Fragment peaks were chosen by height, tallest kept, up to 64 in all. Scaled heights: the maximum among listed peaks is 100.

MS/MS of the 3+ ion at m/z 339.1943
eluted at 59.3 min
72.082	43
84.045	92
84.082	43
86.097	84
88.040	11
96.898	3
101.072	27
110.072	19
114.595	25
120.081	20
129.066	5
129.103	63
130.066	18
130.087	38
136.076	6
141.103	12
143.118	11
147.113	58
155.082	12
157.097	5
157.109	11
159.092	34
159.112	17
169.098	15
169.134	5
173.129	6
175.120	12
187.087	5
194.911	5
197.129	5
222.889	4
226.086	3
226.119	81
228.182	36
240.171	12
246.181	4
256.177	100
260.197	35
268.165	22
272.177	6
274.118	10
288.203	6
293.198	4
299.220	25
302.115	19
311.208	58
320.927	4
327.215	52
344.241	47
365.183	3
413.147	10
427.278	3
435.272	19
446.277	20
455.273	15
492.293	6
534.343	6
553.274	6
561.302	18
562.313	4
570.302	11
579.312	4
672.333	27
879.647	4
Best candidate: RVAQDWLK
Estimated probability: 99%
Modified residues: none
Mass error: +0.0 ppm
Bonds covered: 6 of 7
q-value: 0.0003
Protein: MICOS complex subunit Mic60 (Immt, Q8CAQ8)
Residues: 718-725
Organism: Mus musculus
Matched peaks:
y1: 147.113
y2: 260.197
y3: 446.277
y4: 561.302
b2: 256.177
b3: 327.215
b4: 455.273
b5: 570.302
y1-H2O: 129.103
y1-NH3: 130.087
y5-NH3: 672.333
b5-NH3: 553.274
a2: 228.182
a3: 299.220
a4: 427.278
internal DW-CO: 274.118
internal DW: 302.115
immonium V: 72.082
immonium Q-NH3: 84.045
immonium K-NH3: 84.082
immonium L/I: 86.097
immonium D: 88.040
immonium Q: 101.072
immonium W: 159.092

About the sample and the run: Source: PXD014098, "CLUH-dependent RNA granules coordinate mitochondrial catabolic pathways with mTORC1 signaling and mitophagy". Organism(s): Mus musculus. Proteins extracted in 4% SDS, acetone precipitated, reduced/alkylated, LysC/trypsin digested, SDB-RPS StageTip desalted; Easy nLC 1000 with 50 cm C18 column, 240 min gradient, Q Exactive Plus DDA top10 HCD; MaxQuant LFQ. Experimental condition: material: primary hepatocytes; genotype: liver-specific Cluh knockout. The peptides come from proteins digested with trypsin. The method of fragmentation was HCD.